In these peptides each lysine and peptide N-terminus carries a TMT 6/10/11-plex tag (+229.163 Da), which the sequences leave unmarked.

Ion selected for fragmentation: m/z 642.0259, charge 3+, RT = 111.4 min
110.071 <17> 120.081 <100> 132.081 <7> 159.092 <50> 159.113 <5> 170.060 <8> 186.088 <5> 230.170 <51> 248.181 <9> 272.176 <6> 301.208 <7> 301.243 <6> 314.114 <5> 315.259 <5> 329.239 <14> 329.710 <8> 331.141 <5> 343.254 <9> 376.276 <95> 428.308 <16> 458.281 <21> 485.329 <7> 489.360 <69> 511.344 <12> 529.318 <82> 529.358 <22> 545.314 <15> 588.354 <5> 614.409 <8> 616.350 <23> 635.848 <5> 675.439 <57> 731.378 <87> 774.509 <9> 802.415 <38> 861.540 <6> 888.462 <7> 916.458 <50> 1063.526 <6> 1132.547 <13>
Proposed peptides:
- LDSADANFSVWIK [99%]
Modified residues: only the fixed ones | Elemental formula: C83[13C]8H140N18[15N]2O25 | Calculated monoisotopic mass: 1923.0508 Da | Precursor mass error: +2.7 ppm | Bond coverage: 12 of 12 | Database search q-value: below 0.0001 | Source protein: Isoform 2 of Protein SGT1 homolog (SUGT1, Q9Y2Z0-2) | Organism: Homo sapiens | Neutral mass: 1923.056 Da
Fragment matches: 376.28 -> y1+ | 489.36 -> y2+ | 675.44 -> y3+ | 774.51 -> y4+ | 861.54 -> y5+ | 343.25 -> b1+ | 458.28 -> b2+ | 545.31 -> b3+ | 616.35 -> b4+ | 731.38 -> b5+ | 802.42 -> b6+ | 916.46 -> b7+ | 1063.53 -> b8+ | 329.71 -> y3-NH3++ | 1132.55 -> b9-H2O+ | 315.26 -> a1+ | 588.35 -> a4+ | 888.46 -> a7+ | 186.09 -> int(AN) | 120.08 -> imm(F) | 159.09 -> imm(W) | 230.17 -> intact tag

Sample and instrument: The sample was sourced from Homo sapiens. Sample details: strain: HUDEP2; material: cells; mixed conditions: wild type and HBB knockout. Protease: trypsin. The peptide ions were fragmented by HCD; the mass spectrometer was LTQ Orbitrap.